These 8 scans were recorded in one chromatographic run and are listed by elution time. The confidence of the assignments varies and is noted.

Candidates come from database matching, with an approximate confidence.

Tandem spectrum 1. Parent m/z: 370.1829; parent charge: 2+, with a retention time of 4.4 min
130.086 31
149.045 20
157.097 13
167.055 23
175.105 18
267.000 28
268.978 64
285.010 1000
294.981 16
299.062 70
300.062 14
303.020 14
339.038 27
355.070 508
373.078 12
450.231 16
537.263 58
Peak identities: 450.231 y4, 537.263 y5 +S, 175.105 a2
Possible sequences: {"TTSSSTR": 0.90}

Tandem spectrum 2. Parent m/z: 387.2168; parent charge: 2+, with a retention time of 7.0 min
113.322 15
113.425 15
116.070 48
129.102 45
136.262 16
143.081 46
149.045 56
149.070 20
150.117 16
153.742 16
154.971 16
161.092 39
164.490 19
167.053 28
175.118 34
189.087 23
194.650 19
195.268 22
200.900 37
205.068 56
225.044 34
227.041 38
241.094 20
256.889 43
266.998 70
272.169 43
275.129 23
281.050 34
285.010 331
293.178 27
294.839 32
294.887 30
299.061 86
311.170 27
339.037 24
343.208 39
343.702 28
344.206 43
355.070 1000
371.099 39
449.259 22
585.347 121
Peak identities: 175.118 y1 +R, 272.169 y2 +P, 343.208 y3 +A, 585.347 y6 +GGK, 293.178 y6^2, 343.702 y7^2 +T, 189.087 b2 +ST, 161.092 a2
Possible sequences: {"STGGKAPR": 0.90}

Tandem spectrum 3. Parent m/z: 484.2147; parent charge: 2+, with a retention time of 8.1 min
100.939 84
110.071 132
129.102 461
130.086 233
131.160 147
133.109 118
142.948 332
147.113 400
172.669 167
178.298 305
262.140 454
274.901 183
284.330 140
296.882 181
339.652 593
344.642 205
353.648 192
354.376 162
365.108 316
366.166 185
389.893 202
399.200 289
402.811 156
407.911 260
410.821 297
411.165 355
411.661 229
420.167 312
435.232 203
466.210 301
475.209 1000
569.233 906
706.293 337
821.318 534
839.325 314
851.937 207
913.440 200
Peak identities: 147.113 y1 +K, 262.140 y2 +D, 399.200 y3 +H, 569.233 b5, 706.293 b6 +H, 353.648 b6^2, 821.318 b7 +D, 411.165 b7^2, 129.102 y1-H2O, 130.086 y1-NH3, 344.642 b6-H2O^2, 475.209 prec-H2O^2, 110.071 imm. H
Possible sequences: {"[Gln->pyro-Glu]-QEGRDHDK": 0.90}

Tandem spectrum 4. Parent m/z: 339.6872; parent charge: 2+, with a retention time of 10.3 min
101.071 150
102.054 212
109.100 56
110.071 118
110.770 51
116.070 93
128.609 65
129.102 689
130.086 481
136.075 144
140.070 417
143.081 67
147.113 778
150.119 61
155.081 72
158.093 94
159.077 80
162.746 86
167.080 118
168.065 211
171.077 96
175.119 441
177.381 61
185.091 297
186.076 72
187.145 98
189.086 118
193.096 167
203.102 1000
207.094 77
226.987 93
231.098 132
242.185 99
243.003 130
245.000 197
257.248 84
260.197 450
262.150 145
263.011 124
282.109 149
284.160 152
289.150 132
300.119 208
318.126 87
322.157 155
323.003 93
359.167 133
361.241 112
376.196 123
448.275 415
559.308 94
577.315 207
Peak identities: nothing assigned
Possible sequences: not identified

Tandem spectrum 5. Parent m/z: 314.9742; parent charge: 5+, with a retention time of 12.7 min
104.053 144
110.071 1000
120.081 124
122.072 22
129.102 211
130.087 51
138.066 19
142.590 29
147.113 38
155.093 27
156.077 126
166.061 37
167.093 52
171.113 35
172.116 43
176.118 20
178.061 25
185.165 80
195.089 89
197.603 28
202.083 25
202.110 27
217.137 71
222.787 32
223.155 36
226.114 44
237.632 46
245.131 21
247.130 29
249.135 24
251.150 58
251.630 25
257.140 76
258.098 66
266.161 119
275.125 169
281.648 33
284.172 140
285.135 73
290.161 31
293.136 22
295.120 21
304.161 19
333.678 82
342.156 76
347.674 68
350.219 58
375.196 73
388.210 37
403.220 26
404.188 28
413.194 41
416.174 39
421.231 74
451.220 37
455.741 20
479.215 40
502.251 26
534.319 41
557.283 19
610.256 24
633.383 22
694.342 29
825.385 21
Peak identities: 147.113 y1 +K, 284.172 y2 +H, 142.590 y2^2, 421.231 y3 +H, 534.319 y4 +I, 633.383 y5 +V, 557.283 b5, 694.342 b6 +H, 347.674 b6^2, 825.385 b7 +M, 413.194 b7^2, 129.102 y1-H2O, 130.087 y1-NH3, 266.161 y2-H2O, 403.220 y3-H2O, 404.188 b7-H2O^2, 167.093 internal GH-CO, 195.089 internal GH, 217.137 internal MI-CO, 223.155 internal IH-CO, 245.131 internal MI, 247.130 internal HH-CO, 251.150 internal IH, 257.140 internal HF-CO, 275.125 internal HH, 285.135 internal HF, 342.156 internal GHF, 350.219 internal VIH, 388.210 internal IHH, 416.174 internal FHM, 479.215 internal GHFH, 104.053 imm. M, 110.071 imm. H, 120.081 imm. F
Possible sequences: {"SKGHFHMIVIHHK": 0.99}

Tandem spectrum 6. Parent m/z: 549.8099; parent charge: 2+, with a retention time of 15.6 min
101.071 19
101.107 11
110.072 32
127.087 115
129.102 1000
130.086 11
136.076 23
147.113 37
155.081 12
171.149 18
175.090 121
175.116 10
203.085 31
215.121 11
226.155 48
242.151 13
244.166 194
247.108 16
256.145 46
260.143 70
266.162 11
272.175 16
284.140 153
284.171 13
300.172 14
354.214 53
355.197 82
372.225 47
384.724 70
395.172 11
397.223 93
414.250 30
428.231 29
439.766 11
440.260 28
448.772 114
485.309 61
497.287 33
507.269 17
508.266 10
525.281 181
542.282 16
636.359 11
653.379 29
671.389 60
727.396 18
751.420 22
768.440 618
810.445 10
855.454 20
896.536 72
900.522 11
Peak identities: 147.113 y1 +K, 244.166 y2 +P, 372.225 y3 +Q, 485.309 y4 +I, 671.389 y5 +W, 768.440 y6 +P, 384.724 y6^2, 896.536 y7 +K, 448.772 y7^2, 203.085 b2 +AM, 428.231 b4 +KP, 727.396 b6 +WI, 855.454 b7 +Q, 129.102 y1-H2O, 130.086 y1-NH3, 226.155 y2-H2O, 354.214 y3-H2O, 355.197 y3-NH3, 751.420 y6-NH3, 440.260 y7-NH3^2, 175.090 a2, 242.151 internal IQ, 256.145 internal PW-CO, 260.143 internal MK, 272.175 internal WI-CO, 284.140 internal PW, 300.172 internal WI, 397.223 internal PWI, 525.281 internal PWIQ, 101.071 imm. Q, 101.107 imm. K
Possible sequences: {"AMKPWIQPK": 0.99}

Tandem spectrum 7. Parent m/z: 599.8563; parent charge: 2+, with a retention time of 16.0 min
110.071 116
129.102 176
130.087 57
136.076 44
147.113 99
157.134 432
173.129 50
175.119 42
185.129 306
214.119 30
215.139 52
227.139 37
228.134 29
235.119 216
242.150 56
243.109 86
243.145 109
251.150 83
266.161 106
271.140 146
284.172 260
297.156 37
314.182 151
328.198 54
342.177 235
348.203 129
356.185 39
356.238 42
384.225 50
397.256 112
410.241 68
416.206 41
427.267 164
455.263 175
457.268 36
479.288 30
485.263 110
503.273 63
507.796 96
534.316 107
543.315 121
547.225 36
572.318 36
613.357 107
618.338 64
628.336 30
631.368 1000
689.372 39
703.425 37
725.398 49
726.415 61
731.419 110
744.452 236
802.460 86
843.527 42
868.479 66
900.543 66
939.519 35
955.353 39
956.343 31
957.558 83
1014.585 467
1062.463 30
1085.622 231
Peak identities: 147.113 y1 +K, 284.172 y2 +H, 957.558 y7, 479.288 y7^2, 1014.585 y8 +G, 507.796 y8^2, 1085.622 y9 +A, 543.315 y9^2, 185.129 b2 +LA, 242.150 b3 +G, 129.102 y1-H2O, 130.087 y1-NH3, 266.161 y2-H2O, 157.134 a2, 110.071 imm. H
Possible sequences: {"LAGKELRFHK": 0.75, "another sequence or form": 0.25}

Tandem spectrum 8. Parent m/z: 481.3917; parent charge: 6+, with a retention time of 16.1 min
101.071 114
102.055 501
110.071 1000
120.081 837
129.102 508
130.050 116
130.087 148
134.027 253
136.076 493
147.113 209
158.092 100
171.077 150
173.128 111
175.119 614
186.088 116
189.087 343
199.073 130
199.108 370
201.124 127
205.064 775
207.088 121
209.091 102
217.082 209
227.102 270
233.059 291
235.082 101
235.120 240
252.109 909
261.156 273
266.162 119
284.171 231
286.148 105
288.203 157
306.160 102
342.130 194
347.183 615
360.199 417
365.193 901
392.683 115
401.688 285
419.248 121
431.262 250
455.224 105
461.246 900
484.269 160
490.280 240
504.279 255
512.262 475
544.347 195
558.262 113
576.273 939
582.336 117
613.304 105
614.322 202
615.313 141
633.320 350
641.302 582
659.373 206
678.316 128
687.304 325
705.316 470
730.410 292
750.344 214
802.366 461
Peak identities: nothing assigned
Possible sequences: no reliable match

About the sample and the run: Source species: Homo sapiens. Hypotonic sperm lysis, reduction/alkylation, HCl acid extraction and TCA precipitation of protamines; SDS-PAGE protamine 1/2 bands digested with trypsin, chymotrypsin or elastase; nanoLC C18 30 min gradient, Orbitrap Fusion Lumos data-dependent MS/MS. Conditions of this sample: material: sperm; extract: acid-extracted protamines, gel bands of protamine 1 and 2. Digest: trypsin. The spectra were recorded on Orbitrap Fusion Lumos.